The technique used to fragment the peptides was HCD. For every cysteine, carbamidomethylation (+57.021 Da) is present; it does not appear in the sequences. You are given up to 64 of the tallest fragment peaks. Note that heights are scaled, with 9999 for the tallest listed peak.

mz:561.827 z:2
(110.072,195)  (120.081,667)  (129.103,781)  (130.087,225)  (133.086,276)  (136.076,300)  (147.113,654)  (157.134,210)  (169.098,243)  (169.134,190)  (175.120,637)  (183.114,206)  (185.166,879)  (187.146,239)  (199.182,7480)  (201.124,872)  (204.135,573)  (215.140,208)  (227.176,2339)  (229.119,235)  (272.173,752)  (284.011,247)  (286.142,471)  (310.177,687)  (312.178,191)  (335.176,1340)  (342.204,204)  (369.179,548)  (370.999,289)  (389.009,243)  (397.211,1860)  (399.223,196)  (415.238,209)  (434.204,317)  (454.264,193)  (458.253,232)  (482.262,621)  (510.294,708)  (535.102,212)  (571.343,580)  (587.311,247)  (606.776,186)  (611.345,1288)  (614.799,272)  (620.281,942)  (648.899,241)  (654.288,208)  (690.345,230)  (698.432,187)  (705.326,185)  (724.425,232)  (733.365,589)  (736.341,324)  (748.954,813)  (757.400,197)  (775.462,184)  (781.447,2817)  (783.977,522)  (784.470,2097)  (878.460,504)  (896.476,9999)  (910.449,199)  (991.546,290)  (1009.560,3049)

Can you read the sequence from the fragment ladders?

The precursor m/z of 561.827 at charge 2+ translates to a neutral mass of 1121.639 Da.

y series (read from the C-terminus; start 19.018, water plus a proton):
y1 147.113: +128.095 = K
y2 310.177: +163.064 = Y
y3 397.211: +87.034 = S
y4 510.294: +113.083 = L/I
y5 611.345: +101.051 = T
y6 724.425: +113.080 = L/I
y7 781.447: +57.022 = G
y8 896.476: +115.029 = D
y9 1009.560: +113.084 = L/I
Delta (MH+ - last y): 113.09 = L/I

b ions: N-terminus first, starting mass one proton (1.007):
b2 227.176: +226.169 = a mass that would fit L/I + L/I
b3 342.204: +115.028 = D
b4 399.223: +57.019 = G

This spectrum was matched to ILDGLTLSYK, which has a computed mass of 1121.633 Da. The steps do not tell L from I, so the letters chosen there are not shown by the ladders.

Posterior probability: 0.99
Peak assignments:
m/z 129.103: y1-H2O
m/z 130.087: y1-NH3
m/z 136.076: Y immonium
m/z 147.113: y1
m/z 183.114: int(LS-H2O)
m/z 187.146: int(LT-CO)
m/z 199.182: a2
m/z 201.124: int(LS)
m/z 215.140: int(LT)
m/z 227.176: b2
m/z 229.119: int(LD)
m/z 286.142: int(LDG)
m/z 310.177: y2
m/z 342.204: b3
m/z 397.211: y3
m/z 399.223: b4
m/z 510.294: y4
m/z 611.345: y5
m/z 724.425: y6
m/z 781.447: y7
m/z 878.460: y8-H2O
m/z 896.476: y8
m/z 991.546: y9-H2O
m/z 1009.560: y9